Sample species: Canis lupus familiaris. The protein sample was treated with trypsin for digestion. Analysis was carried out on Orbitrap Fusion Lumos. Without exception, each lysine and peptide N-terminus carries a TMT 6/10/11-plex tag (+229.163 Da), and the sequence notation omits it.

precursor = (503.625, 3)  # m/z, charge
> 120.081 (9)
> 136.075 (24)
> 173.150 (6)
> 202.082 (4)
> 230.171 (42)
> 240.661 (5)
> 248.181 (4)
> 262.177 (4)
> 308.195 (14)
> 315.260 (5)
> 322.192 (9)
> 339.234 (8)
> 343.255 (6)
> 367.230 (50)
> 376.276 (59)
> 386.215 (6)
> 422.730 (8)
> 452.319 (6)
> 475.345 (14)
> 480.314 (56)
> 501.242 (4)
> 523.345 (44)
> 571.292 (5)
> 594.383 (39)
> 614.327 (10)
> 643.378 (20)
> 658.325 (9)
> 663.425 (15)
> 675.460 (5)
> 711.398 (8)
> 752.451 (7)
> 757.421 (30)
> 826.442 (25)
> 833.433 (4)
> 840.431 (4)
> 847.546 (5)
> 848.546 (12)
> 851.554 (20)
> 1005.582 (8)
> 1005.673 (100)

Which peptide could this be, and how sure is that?
HLYNSAAFK, high, 99%

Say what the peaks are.
376.276: y1, 523.345: y2, 262.177: y2(2+), 594.383: y3, 752.451: y5, 367.230: b1, 480.314: b2, 240.661: b2(2+), 643.378: b3, 322.192: b3(2+), 757.421: b4, 422.730: b5(2+), 826.442: b5-H2O, 339.234: a1, 452.319: a2, 202.082: internal NS, 120.081: imm(F), 136.075: imm(Y), 230.171: cleaved tag